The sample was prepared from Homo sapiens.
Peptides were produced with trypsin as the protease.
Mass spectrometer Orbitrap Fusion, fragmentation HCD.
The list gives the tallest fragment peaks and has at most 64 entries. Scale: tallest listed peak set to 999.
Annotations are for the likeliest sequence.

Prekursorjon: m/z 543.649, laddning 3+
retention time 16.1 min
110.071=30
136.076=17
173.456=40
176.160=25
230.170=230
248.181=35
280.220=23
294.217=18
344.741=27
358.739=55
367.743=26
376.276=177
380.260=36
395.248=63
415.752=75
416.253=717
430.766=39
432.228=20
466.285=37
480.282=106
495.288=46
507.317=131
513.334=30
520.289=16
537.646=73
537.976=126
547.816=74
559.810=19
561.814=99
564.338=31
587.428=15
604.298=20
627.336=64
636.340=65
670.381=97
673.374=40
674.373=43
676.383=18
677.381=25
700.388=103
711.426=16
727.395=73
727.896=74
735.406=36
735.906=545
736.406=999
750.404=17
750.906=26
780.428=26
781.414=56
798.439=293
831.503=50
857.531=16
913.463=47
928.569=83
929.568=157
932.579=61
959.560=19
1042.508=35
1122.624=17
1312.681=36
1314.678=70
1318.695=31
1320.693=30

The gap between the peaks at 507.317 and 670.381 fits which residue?
With a residue mass of 163.063, tyrosine (Y) matches the gap of 163.064.

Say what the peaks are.
ion	m/z
y1	376.276
y2	507.317
y3	670.381
y4	798.439
y5	913.463
y6	1042.508
b1	587.428
b1^2+	294.217
b2^2+	358.739
b3	831.503
b3^2+	416.253
b4	959.560
b4^2+	480.282
b5	1122.624
b5^2+	561.814
b6^2+	627.336
y4-H2O	780.428
y4-NH3	781.414
precursor-H2O^3+	537.646
precursor-NH3^3+	537.976
imm(Y)	136.076
cleaved tag	230.170

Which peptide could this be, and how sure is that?
(+229.16)-K(+229.16)EDQYMK(+229.16) - confident, 99%

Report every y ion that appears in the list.
y1, y2, y3, y4, y5 and y6.

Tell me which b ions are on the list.
b1, b2, b3, b4, b5 and b6.

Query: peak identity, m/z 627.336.
The identity of the m/z 627.336 peak is b6^2+: the first 6 residues (KEDQYM), charge 2+.

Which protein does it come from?
Biliverdin reductase A (BLVRA, P53004), residues 194 to 200.